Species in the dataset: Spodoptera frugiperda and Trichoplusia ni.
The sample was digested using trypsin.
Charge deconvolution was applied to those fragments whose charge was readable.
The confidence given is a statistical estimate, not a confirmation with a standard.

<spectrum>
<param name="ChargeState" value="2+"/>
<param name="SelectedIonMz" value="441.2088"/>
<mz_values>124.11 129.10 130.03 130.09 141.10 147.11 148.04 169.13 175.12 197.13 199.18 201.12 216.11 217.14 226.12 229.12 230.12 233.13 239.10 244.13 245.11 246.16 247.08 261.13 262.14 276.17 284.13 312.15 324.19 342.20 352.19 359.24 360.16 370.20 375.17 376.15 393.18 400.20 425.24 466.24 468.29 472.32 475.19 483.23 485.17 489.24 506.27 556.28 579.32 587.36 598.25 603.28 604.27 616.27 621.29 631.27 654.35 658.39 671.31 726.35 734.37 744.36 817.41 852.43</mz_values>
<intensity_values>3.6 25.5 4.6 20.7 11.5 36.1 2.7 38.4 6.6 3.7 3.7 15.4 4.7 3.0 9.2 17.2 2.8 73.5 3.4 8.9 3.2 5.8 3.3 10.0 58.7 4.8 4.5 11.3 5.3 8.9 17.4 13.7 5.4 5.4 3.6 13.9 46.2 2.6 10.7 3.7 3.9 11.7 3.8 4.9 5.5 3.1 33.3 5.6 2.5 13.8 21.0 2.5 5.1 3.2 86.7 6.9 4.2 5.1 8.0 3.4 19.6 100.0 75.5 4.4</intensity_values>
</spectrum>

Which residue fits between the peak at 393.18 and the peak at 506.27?
The step is 113.09; leucine or isoleucine (L/I) has residue mass 113.08 and matches it.

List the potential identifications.
1. M[+15.9949]IDLMDK (99%)

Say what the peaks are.
129.10 is y(1)-H2O+, 130.09 is y(1)-NH3+, 147.11 is y(1)+, 197.13 is b(2)-CH4SO+, 201.12 is internal ID-CO, 229.12 is internal ID, 233.13 is a(2)+, 244.13 is y(2)-H2O+, 245.11 is y(2)-NH3+, 247.08 is internal MD, 261.13 is b(2)+, 262.14 is y(2)+, 312.15 is b(3)-CH4SO+, 342.20 is internal IDL, 360.16 is internal DLM, 375.17 is y(3)-H2O+, 376.15 is b(3)+, 393.18 is y(3)+, 425.24 is b(4)-CH4SO+, 475.19 is internal DLMD, 489.24 is b(4)+, 506.27 is y(4)+, 556.28 is b(5)-CH4SO+, 603.28 is y(5)-H2O+, 604.27 is y(5)-NH3+, 621.29 is y(5)+, 671.31 is b(6)-CH4SO+, 734.37 is y(6)+

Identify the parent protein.
RNA helicase (LOC118281599, A0A2H1W8U6, Spodoptera frugiperda), residues 187 to 193 (shared; other genes: 1).

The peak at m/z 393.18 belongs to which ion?
The signal at m/z 393.18 is annotated y(3)+: the last 3 residues (MDK), charge 1+.

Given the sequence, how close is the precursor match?
m/z calculated: 441.2090. Resulting error: -0.4 ppm.